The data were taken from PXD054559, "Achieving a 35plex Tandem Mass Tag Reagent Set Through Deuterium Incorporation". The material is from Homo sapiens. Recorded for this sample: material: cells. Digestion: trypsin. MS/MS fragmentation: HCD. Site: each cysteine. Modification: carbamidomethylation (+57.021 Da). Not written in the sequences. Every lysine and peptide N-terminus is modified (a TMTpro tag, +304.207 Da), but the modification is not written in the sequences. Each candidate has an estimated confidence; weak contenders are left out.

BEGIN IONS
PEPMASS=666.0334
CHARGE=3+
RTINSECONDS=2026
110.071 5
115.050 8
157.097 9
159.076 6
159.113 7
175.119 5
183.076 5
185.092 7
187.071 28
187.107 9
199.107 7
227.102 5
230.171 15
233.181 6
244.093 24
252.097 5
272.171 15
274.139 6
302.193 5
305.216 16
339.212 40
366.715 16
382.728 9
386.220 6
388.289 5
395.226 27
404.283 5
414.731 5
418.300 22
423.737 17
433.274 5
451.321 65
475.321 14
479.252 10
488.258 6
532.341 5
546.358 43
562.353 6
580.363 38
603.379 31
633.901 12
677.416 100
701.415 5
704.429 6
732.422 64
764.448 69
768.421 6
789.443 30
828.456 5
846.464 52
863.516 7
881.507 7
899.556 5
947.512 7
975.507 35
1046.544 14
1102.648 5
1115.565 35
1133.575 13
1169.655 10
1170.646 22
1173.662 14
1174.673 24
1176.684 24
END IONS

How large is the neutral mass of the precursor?
The calculation (m/z − 1.00728) × 3 returns 1995.078 Da.

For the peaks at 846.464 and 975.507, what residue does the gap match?
Peak-to-peak difference 129.043; matches glutamate (E), residue mass 129.043.

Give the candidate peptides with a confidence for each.
- LGAGEGGEASVSPEK, probability 0.99

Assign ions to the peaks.
115.050: internal-GG | 157.097: internal-SP-CO | 159.076: internal-AS | 159.113: internal-SV-CO | 185.092: internal-SP | 187.071: internal-GE | 187.107: internal-SV | 199.107: internal-PE-CO | 227.102: internal-PE | 244.093: internal-GEG | 274.139: internal-SVS | 305.216: cleaved tag | 339.212: y3^2 | 382.728: y4^2 | 418.300: b1 | 451.321: y1 | 475.321: b2 | 546.358: b3 | 562.353: y2-H2O | 580.363: y2 | 603.379: b4 | 677.416: y3 | 704.429: a5 | 732.422: b5 | 764.448: y4 | 789.443: b6 | 828.456: b7-H2O | 846.464: b7 | 863.516: y5 | 947.512: a8 | 975.507: b8 | 1046.544: b9 | 1115.565: b10-H2O | 1133.575: b10

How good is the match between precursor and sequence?
The computed m/z is 666.0329; the error is therefore +0.7 ppm.

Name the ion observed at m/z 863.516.
The peak at m/z 863.516 is the ion y5, which here means the last 5 residues (VSPEK), charge 1+.

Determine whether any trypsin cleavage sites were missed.
No, none.

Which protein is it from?
Treacle protein (TCOF1, Q13428), residues 1367 to 1381.